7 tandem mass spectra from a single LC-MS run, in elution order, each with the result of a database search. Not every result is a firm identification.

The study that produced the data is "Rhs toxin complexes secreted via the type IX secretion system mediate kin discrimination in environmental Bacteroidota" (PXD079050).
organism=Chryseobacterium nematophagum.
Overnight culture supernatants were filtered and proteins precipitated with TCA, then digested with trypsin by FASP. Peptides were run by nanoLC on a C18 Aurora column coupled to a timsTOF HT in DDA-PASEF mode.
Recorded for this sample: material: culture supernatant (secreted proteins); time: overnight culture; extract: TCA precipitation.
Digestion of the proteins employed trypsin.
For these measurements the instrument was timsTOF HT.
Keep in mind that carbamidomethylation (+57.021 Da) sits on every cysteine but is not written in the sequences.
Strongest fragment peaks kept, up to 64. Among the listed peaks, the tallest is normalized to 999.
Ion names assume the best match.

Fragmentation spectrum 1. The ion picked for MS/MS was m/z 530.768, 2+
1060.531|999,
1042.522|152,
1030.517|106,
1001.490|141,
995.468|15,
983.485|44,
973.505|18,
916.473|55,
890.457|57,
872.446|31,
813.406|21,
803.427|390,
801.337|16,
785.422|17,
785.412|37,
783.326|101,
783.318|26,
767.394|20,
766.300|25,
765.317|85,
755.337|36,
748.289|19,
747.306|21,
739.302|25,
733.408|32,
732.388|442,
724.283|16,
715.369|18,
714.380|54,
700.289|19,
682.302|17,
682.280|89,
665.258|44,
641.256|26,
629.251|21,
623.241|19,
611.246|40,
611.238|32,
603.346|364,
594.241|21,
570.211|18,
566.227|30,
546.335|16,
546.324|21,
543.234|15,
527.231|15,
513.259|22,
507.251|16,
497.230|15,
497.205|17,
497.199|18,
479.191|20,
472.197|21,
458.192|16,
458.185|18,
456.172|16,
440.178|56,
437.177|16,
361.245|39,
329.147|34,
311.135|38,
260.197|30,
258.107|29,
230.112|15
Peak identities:
y2	260.197
y3	361.245
y5	546.324
y6	603.346
y7	732.388
y8	803.427
y9	890.457
b3	258.107
b4	329.147
b5	458.185
b7	629.251
b8	700.289
b9	801.337
y7-H2O	714.380
y8-H2O	785.412
y9-H2O	872.446
b4-H2O	311.135
b5-H2O	440.178
b6-H2O	497.199
b7-H2O	611.238
b8-H2O	682.280
b9-H2O	783.326
a3	230.112
precursor	1060.531
Possible identities:
1) ST[-18.0106]SAEGNATIK (moderate, 65%)
2) S[-18.0106]TSAEGNATIK (very weak, 25%)
The site of the modification is ambiguous.

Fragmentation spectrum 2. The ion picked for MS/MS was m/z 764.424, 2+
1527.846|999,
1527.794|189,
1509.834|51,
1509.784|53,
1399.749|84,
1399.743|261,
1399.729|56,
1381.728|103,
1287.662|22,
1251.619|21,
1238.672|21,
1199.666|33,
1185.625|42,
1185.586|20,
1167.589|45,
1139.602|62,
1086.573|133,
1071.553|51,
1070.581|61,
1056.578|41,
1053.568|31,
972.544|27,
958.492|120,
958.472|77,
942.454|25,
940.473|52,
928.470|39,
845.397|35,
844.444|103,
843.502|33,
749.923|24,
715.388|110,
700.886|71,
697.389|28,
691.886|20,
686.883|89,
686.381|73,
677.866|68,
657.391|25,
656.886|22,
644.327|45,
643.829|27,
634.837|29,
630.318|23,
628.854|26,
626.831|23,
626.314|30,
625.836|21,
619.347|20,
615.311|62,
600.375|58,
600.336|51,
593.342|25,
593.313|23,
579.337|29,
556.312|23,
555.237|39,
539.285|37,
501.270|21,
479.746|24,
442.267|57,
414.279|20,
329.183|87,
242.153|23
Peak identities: no assignments
Possible identities: unidentified

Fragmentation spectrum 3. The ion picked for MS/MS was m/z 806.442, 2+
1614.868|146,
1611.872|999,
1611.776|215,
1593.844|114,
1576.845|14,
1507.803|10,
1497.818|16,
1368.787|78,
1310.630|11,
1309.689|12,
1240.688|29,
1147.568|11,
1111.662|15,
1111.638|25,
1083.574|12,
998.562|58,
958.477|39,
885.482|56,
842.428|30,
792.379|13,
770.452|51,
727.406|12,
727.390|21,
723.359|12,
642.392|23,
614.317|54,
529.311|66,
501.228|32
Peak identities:
y4	529.311
y5	642.392
y6	770.452
y7	885.482
y8	998.562
y9	1111.638
y10	1240.688
y11	1368.787
y12	1497.818
b4	501.228
b5	614.317
b6	727.406
b7	842.428
b9	1083.574
b11	1309.689
precursor	1611.872
Possible identities:
1) NQ[+0.9840]KEIIDQIPEKR (moderate, 75%)
2) N[+0.9840]QKEIIDQIPEKR (very weak, 25%)
The site of the modification is ambiguous.

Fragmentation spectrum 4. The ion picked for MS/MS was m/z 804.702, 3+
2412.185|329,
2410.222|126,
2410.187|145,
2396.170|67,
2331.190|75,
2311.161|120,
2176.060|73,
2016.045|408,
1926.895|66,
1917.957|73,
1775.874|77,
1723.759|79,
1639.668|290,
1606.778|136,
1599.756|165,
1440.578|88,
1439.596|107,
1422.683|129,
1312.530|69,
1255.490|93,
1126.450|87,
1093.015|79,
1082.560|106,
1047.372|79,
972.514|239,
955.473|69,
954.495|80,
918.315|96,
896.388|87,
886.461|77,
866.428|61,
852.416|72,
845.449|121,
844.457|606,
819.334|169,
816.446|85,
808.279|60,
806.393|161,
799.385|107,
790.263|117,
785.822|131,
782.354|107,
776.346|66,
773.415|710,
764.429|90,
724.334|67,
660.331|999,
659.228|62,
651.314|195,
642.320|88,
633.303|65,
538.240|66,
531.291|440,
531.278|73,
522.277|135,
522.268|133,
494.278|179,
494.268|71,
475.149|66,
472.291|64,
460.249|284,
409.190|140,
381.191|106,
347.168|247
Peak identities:
y3	347.168
y4	460.249
y5	531.291
y6	660.331
y7	773.415
y8	844.457
y9	972.514
b4	409.190
b5	522.268
b6	651.314
b7	782.354
b8	896.388
b10	1126.450
b11	1255.490
b12	1312.530
b13	1440.578
b15	1639.668
y6-H2O	642.320
y9-H2O	954.495
y9-NH3	955.473
y10-H2O	1082.560
b6-H2O	633.303
a4	381.191
a5	494.278
Possible identities:
1) GFGFIEMNDDEGQQAIEALN[+0.9840]GR (strong, 95%)
Elemental formula: C102H154N28O38S
Bonds covered: 15 of 21
Organism: Chryseobacterium nematophagum

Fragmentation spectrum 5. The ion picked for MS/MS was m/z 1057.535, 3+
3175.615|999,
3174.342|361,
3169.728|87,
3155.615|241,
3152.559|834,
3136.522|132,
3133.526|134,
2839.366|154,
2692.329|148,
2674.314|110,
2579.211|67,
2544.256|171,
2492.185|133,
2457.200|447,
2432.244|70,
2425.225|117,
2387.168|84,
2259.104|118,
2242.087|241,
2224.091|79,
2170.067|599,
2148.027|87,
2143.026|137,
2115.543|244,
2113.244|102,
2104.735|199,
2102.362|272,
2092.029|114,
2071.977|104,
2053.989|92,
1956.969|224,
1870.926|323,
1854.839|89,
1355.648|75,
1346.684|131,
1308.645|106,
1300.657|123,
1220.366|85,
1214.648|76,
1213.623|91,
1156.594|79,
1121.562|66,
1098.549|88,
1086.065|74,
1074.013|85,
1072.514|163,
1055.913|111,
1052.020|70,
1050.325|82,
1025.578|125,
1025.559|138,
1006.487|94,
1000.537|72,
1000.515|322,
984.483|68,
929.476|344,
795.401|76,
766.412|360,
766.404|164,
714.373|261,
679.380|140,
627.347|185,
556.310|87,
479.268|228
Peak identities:
y4	479.268
y6	679.380
y7	766.412
y8	929.476
y9	1000.515
y12	1300.657
y21	2259.104
y23	2457.200
y24	2544.256
b5	556.310
b6	627.347
b7	714.373
b10	1025.559
b11	1156.594
b12	1213.623
b18	1870.926
b20	2071.977
b22	2242.087
b22 2+	1121.562
b24	2492.185
b25	2579.211
b26	2692.329
b26 2+	1346.684
b27	2839.366
b20-H2O	2053.989
b22-H2O	2224.091
b23-H2O	2387.168
b26-H2O	2674.314
Possible identities:
1) VNKDVASPTIMGLDSN[+0.9840]NLSNVAYSSIFANK (weak, 50%)
2) VNKDVASPTIMGLDSNN[+0.9840]LSNVAYSSIFANK (weak, 45%)
The site of the modification is ambiguous.

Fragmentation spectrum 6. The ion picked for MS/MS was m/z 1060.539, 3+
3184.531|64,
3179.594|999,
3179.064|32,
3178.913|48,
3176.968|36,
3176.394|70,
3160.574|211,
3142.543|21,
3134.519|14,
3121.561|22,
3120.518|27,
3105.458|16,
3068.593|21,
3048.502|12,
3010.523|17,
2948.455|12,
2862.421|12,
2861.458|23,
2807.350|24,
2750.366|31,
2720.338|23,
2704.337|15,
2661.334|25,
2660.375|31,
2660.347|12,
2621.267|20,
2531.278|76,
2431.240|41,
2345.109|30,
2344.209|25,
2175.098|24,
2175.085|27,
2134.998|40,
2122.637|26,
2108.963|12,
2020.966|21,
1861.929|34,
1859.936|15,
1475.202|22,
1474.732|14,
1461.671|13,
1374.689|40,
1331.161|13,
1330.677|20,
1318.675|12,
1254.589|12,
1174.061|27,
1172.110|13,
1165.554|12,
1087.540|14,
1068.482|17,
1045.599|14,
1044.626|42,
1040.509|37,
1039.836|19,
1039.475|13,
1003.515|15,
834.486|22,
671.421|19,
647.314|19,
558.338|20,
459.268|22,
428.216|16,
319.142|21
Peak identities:
y4	459.268
y5	558.338
y6	671.421
y7	834.486
y9	1044.626
y16	1861.929
y19	2175.098
y24	2661.334
y24 2+	1331.161
y25 2+	1374.689
y26	2861.458
y27 3+	1003.515
b3	319.142
b6	647.314
b13	1318.675
b19	2020.966
b20 2+	1068.482
b27	2948.455
b27 2+	1474.732
precursor	3179.594
Possible identities:
1) GNFLSQTSGIEAIKENDSEN[+0.9840]PIYLVNLGR (very weak, 35%)
2) GNFLSQTSGIEAIKEN[+0.9840]DSENPIYLVNLGR (very weak, 35%)
3) GNFLSQTSGIEAIKENDSENPIYLVNLGR as its M+1 isotope (very weak, 10%)

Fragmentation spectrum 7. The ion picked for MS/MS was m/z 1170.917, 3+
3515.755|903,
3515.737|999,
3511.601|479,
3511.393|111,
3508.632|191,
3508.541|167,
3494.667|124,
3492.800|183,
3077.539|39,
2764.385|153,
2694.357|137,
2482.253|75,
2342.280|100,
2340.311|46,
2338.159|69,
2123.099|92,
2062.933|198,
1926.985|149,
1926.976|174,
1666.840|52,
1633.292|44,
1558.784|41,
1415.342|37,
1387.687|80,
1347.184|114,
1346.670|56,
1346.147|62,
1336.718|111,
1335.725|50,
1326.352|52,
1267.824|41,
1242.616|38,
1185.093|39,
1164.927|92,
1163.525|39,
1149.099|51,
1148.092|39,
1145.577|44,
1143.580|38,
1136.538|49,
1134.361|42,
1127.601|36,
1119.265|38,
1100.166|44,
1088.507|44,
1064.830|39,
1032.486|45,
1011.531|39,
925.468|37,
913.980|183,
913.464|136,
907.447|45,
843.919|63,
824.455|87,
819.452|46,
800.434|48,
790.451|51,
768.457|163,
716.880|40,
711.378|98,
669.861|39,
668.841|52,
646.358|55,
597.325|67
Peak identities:
y5	597.325
y6	711.378
y7	824.455
y16 2+	913.464
y17	1926.985
y19	2123.099
y25 2+	1346.670
b6	646.358
b11	1145.577
b14	1387.687
y31-NH3 2+	1633.292
b8-H2O	800.434
b17-H2O	1666.840
b25-H2O	2482.253
precursor-NH3 3+	1164.927
Possible identities:
1) NITLGFTAPTEAGNPVTPTTSNTTLWLNYSSIK as its M+1 isotope (very weak, 35%)
2) NITLGFTAPTEAGN[+0.9840]PVTPTTSNTTLWLNYSSIK (very weak, 20%)
3) NITLGFTAPTEAGNPVTPTTSN[+0.9840]TTLWLNYSSIK (very weak, 20%)